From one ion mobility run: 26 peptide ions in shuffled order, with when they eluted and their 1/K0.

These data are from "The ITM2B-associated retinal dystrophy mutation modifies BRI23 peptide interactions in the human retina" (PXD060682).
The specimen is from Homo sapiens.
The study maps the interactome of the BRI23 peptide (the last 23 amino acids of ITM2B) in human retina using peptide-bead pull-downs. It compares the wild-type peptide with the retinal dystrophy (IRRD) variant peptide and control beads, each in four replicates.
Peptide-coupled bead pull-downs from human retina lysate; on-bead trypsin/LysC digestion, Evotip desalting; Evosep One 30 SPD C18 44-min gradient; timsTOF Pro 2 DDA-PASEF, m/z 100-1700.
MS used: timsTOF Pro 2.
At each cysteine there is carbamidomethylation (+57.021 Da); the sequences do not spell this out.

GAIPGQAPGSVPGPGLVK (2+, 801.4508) RT 26.0 min; 1/K0 = 1.060
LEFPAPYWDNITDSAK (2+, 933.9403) RT 39.2 min; 1/K0 = 1.149
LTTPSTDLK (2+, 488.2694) RT 13.7 min; 1/K0 = 0.832
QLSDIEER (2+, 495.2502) RT 11.5 min; 1/K0 = 0.843
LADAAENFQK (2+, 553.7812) RT 13.0 min; 1/K0 = 0.876
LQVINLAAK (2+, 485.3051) RT 25.7 min; 1/K0 = 0.846
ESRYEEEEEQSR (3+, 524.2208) RT 7.0 min; 1/K0 = 0.771
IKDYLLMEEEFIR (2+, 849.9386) RT 37.2 min; 1/K0 = 1.127
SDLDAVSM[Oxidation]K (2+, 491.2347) RT 15.3 min; 1/K0 = 0.818
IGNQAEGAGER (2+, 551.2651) RT 5.7 min; 1/K0 = 0.838
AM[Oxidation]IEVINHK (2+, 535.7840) RT 15.7 min; 1/K0 = 0.874
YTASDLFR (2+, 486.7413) RT 25.3 min; 1/K0 = 0.818
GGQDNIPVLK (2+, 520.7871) RT 19.8 min; 1/K0 = 0.853
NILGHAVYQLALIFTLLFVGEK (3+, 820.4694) RT 42.6 min; 1/K0 = 1.093
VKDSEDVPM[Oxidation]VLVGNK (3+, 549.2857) RT 20.0 min; 1/K0 = 0.833
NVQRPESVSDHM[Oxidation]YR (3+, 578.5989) RT 11.2 min; 1/K0 = 0.864
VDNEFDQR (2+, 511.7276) RT 9.9 min; 1/K0 = 0.825
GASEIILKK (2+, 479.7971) RT 12.6 min; 1/K0 = 0.823
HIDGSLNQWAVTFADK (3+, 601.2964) RT 34.4 min; 1/K0 = 0.904
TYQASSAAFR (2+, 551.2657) RT 13.1 min; 1/K0 = 0.869
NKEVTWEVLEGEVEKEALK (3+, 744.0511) RT 37.4 min; 1/K0 = 1.014
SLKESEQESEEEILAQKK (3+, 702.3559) RT 18.0 min; 1/K0 = 0.951
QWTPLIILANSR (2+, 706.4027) RT 42.1 min; 1/K0 = 0.997
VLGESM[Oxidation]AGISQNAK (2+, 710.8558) RT 19.5 min; 1/K0 = 0.982
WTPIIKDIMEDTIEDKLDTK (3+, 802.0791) RT 41.8 min; 1/K0 = 1.039
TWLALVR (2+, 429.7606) RT 34.2 min; 1/K0 = 0.793